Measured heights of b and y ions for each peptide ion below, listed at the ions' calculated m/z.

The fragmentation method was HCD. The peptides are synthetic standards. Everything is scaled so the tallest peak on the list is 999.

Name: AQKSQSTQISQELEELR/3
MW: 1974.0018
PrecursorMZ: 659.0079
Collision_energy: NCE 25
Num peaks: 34
175.119 70 y1
200.103 140 b2
288.203 110 y2
328.198 40 b3
330.190 10 y5++
366.188 20 b7++
415.230 20 b4
417.246 130 y3
430.217 250 b8++
458.740 70 y7++
486.759 130 b9++
502.256 110 y8++
530.275 90 b10++
543.289 80 b5
546.288 280 y4
558.798 50 y9++
594.304 60 b11++
622.828 30 y10++
630.321 50 b6
659.372 999 y5
715.368 30 b13++
731.368 80 b7
779.889 20 b14++
788.415 430 y6
844.410 30 b15++
859.427 320 b8
888.460 140 y15++
916.473 330 y7
972.511 120 b9
1003.505 719 y8
1059.543 40 b10
1116.589 190 y9
1187.601 10 b11
1244.648 20 y10

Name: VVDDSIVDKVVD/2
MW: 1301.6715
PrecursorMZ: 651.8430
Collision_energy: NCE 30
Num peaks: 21
134.045 200 y1
199.144 999 b2
233.113 539 y2
314.171 220 b3
429.198 130 b4
460.277 140 y4
486.256 150 b9++
516.230 160 b5
535.790 50 b10++
575.304 310 y5
629.314 290 b6
674.372 450 y6
728.383 180 b7
787.456 170 y7
843.409 160 b8
874.488 160 y8
971.504 749 b9
989.515 150 y9
1070.573 799 b10
1104.542 699 y10
1203.610 90 y11

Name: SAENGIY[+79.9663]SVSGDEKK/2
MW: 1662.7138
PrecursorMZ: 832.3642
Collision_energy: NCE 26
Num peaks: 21
147.113 80 y1
159.076 90 b2
275.208 160 y2
288.119 170 b3
402.162 80 b4
404.250 170 y3
459.183 160 b5
572.267 70 b6
576.299 210 y5
631.787 180 y11++
663.331 450 y6
688.808 799 y12++
753.330 440 y13++
762.399 90 y7
815.297 190 b7
849.431 360 y8
1092.461 999 y9
1205.545 190 y10
1260.478 60 b12
1262.566 519 y11
1376.609 70 y12

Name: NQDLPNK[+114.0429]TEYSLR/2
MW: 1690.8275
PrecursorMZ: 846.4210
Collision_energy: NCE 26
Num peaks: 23
175.119 40 y1
243.109 190 b2
288.203 10 y2
358.136 470 b3
375.235 60 y3
471.220 170 b4
538.298 50 y4
611.315 260 y9++
667.341 50 y5
667.857 110 y10++
682.315 10 b6
725.370 60 y11++
768.389 130 y6
789.400 130 y12++
924.453 20 b7
1010.527 40 y7
1025.501 20 b8
1124.569 50 y8
1154.544 10 b9
1221.622 999 y9
1317.607 20 b10
1334.706 100 y10
1449.733 140 y11